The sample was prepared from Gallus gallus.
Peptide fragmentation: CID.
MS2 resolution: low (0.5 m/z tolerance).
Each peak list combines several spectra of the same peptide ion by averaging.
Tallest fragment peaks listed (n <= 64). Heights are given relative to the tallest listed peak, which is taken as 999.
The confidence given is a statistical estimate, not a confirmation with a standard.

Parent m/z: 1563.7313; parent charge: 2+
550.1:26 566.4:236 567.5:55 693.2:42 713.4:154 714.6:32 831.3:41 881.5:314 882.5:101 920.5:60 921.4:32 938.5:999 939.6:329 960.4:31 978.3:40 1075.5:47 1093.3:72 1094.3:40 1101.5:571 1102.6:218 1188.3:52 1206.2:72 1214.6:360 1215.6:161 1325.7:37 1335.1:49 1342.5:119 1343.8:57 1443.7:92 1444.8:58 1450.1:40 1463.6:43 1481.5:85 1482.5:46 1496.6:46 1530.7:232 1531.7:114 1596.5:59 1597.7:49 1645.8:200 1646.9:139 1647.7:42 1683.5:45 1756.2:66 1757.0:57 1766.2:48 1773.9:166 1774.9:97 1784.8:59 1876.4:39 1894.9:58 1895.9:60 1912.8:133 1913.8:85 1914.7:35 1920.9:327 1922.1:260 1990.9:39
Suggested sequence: FGLMEDGVEDIFQDSTQLYGPAFPFFR
Assignment confidence: very strong, 99%
Modifications: none; Molecular formula: C146H204N32O43S; Calculated mass: 3125.4481 Da; Matched intensity: 86%; Cleavages seen: 15 of 26; Order not shown by the fragments: F1-D6, G7-E9, P21-A22, P24-R27
Ions assigned:
550.1	a5
566.4	y4
567.5	y4 iso1
693.2	b6
713.4	y5
714.6	y5 iso1
831.3	b8-18
881.5	y7
882.5	y7 iso1
920.5	y8-18
938.5	y8
939.6	y8 iso1
960.4	b9-18
978.3	b9
1075.5	b10-18
1093.3	b10
1094.3	b10 iso1
1101.5	y9
1102.6	y9 iso1
1214.6	y10
1215.6	y10 iso1
1342.5	y11
1443.7	y12
1444.8	y12 iso1
1463.6	b13-18
1481.5	b13 or y26-18^2+
1530.7	y13
1531.7	y13 iso1
1645.8	y14
1646.9	y14 iso1
1773.9	y15
1774.9	y15 iso1
1784.8	b16
1894.9	b17-18
1912.8	b17
1913.8	b17 iso1
1920.9	y16
1922.1	y16 iso1